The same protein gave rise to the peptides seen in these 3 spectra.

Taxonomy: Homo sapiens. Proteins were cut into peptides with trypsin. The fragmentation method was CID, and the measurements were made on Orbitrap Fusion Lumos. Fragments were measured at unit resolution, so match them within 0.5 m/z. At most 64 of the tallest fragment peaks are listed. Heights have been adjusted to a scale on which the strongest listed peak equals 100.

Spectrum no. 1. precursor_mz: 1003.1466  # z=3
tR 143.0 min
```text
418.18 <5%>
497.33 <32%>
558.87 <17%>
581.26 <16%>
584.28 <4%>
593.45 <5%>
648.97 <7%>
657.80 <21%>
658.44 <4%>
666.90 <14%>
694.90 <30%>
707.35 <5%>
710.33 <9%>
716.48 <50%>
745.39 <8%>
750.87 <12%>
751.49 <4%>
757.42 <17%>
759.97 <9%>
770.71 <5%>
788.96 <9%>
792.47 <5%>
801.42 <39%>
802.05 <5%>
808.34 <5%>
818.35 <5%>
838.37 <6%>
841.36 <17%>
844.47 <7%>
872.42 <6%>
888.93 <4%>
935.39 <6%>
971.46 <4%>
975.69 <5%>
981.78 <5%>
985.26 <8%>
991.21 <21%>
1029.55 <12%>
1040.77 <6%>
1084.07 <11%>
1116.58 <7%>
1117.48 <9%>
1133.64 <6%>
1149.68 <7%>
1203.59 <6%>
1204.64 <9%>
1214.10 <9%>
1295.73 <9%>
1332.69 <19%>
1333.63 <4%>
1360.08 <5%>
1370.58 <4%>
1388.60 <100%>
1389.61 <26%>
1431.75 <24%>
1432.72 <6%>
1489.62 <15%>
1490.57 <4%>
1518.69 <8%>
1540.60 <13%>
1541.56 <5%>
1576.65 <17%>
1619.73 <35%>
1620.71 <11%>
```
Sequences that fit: {"(tmt)-GPLPYSGQSSEVSTPSSLYMEYEGGR": "99%"}
What each peak is: 1388.60 = y12 | 716.48 = b12(2+) | 801.42 = b14-H2O(2+) | 1619.73 = b14 | 497.33 = b3 | 694.90 = y12(2+) | 1389.61 = y12 iso1 | 1431.75 = b12 | 1332.69 = b11 | 841.36 = y7 | 558.87 = b9(2+) | 757.42 = b5 | 1576.65 = y14 | 581.26 = y5 | 1489.62 = y13 | 666.90 = b11(2+) | 1029.55 = b8 | 750.87 = b13-H2O(2+) | 1084.07 = b19(2+) | 1620.71 = b14 iso1 | 710.33 = y6 | 759.97 = b13(2+) | 1295.73 = b22(2+) | 1214.10 = b21(2+) | 788.96 = y14(2+) | 1117.48 = y9 | 1204.64 = y10 | 1518.69 = b13 | 745.39 = y13(2+) | 1116.58 = b9 | 1149.68 = b20(2+) | 844.47 = b6 | 838.37 = y15(2+) | 1203.59 = b10 | 1432.72 = b12 iso1 | 1360.08 = b23(2+) | 418.18 = y4 | 1333.63 = b11 iso1 | 1490.57 = y13 iso1 | 1370.58 = y12-H2O

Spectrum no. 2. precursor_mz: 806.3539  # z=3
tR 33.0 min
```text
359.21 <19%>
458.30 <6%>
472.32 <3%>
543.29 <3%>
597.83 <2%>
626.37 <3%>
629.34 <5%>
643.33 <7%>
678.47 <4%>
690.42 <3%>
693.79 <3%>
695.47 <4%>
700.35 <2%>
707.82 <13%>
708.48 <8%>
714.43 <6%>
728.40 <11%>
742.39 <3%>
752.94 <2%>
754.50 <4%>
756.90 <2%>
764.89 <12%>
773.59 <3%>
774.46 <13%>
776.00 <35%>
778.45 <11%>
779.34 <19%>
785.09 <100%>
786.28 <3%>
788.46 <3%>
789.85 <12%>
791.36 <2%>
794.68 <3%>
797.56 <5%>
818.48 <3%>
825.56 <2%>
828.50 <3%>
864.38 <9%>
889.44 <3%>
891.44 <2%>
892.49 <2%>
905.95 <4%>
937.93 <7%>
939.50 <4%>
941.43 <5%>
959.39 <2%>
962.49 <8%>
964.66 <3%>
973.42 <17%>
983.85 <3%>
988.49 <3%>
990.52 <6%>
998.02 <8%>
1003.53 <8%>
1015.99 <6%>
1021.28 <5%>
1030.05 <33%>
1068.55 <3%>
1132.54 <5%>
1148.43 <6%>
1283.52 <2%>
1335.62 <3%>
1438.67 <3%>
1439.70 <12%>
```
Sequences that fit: {"(tmt)-YFC(cam)QC(cam)C(cam)HENAQM(ox)AIPSR": "99%"}
What each peak is: 1030.05 = b14(2+) | 359.21 = y3 | 973.42 = b13(2+) | 707.82 = b8(2+) | 764.89 = b9(2+) | 864.38 = b11(2+) | 1003.53 = y9 | 643.33 = b7(2+) | 937.93 = b12(2+) | 1148.43 = b6 | 1132.54 = y10 | 939.50 = y15(2+) | 889.44 = y8 | 690.42 = y6 | 988.49 = b5 | 828.50 = b4 | 472.32 = y4 | 543.29 = y5 | 818.48 = y7 | 700.35 = b3

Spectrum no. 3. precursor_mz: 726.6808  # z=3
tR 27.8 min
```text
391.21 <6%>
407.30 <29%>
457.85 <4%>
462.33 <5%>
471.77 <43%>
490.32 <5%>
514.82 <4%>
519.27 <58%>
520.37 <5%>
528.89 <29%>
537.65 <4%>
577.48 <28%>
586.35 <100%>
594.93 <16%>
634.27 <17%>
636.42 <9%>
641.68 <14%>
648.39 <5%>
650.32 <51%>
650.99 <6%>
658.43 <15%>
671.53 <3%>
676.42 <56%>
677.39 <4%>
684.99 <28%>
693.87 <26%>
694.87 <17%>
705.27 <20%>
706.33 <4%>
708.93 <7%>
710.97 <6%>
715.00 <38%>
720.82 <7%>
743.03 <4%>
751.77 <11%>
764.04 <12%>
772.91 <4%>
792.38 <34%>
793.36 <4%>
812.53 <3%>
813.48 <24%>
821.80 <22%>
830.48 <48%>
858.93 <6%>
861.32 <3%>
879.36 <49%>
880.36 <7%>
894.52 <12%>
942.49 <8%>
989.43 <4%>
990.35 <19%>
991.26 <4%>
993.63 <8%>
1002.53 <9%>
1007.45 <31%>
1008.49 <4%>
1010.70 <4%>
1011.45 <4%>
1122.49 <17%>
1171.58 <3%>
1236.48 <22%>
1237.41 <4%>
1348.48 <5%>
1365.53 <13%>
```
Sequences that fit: {"(tmt)-FISVHENDQSSADGASER": "99%"}
What each peak is: 586.35 = b8(2+) | 519.27 = y5 | 676.42 = b4 | 650.32 = b9(2+) | 879.36 = y9 | 830.48 = b13(2+) | 471.77 = b6(2+) | 792.38 = y8 | 1007.45 = y10 | 407.30 = b5(2+) | 684.99 = b10-H2O(2+) | 577.48 = b3 or b8-H2O(2+) | 693.87 = b10(2+) | 813.48 = b5 | 1236.48 = y12 | 705.27 = y7 | 634.27 = y6 | 1122.49 = y11 | 658.43 = b4-H2O | 1365.53 = y13 | 764.04 = b12-H2O(2+) | 894.52 = b15(2+) | 751.77 = y14(2+) | 1002.53 = b17(2+) | 942.49 = b6 | 993.63 = b17-H2O(2+) | 880.36 = y9 iso1 | 858.93 = b14(2+) | 391.21 = y3 | 1348.48 = y13-NH3 | 648.39 = a4 | 490.32 = b2 | 520.37 = y5 iso1 | 1008.49 = y10 iso1 | 706.33 = y7 iso1 | 772.91 = b12(2+) | 989.43 = y10-H2O | 1237.41 = y12 iso1 | 793.36 = y8 iso1 | 677.39 = b4 iso1 | 1171.58 = b8 | 861.32 = y9-H2O

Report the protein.
Run domain Beclin-1-interacting and cysteine-rich domain-containing protein (RUBCN, Q92622).

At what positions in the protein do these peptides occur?
FISVHENDQSSADGASER (102-119), GPLPYSGQSSEVSTPSSLYMEYEGGR (431-456), YFCQCCHENAQMAIPSR (745-761).

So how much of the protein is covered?
61 of 972 residues, which is 6%.